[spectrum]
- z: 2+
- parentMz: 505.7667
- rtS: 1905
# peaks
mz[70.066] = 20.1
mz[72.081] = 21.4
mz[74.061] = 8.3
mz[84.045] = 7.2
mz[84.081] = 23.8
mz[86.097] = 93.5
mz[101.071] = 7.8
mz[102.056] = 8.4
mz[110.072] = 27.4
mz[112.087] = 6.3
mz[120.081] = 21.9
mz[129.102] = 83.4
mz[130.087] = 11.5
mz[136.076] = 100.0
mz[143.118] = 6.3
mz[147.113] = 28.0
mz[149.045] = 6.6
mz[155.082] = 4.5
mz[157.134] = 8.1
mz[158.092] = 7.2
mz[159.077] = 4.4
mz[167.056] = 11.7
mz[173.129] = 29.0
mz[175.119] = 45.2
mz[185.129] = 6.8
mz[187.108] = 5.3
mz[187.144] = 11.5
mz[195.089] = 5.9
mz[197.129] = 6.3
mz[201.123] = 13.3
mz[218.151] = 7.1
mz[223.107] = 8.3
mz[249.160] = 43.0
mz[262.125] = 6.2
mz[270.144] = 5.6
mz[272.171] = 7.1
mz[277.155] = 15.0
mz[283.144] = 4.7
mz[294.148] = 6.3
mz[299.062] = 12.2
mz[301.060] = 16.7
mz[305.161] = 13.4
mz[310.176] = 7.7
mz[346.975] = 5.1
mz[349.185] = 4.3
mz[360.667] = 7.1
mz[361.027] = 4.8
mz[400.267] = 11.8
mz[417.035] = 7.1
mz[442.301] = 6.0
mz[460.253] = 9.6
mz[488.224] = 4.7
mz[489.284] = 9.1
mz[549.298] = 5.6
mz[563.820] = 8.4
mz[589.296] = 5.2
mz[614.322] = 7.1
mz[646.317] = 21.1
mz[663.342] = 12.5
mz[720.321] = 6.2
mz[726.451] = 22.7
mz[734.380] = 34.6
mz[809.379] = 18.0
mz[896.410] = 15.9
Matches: {"YLANSISSR": "99%"}
Mods: none
Chemical formula: C43H71N13O15
Theoretical neutral mass: 1009.5193 Da
Precursor mass error: -0.4 ppm
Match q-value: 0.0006
From protein: Fibronectin type-III domain-containing protein (Esi_0092_0043, D7G8V8)
Protein positions: 206-214
Organism: Ectocarpus siliculosus
Neutral mass: 1009.519 Da
Peak identities:
136.076  imm Y
86.097  imm L/I
175.119  y1
249.160  a2
734.380  y7
646.317  y6-NH3
277.155  b2
663.342  y6
158.092  y1-NH3
112.087  imm R-NH3
549.298  y5
349.185  y3

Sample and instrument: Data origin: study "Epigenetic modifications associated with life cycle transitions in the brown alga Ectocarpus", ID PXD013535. The material is from Ectocarpus siliculosus. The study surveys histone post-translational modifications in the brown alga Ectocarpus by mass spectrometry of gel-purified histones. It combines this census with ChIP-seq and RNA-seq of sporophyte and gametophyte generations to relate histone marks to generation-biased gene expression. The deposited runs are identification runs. Experimental condition: strain: Ec32; material: histones from isolated nuclei; extract: acid-extracted histones, SDS-PAGE gel band, protease digest. Digestion enzyme: trypsin. The mass spectrometer used was Q Exactive HF-X, with HCD as the fragmentation method.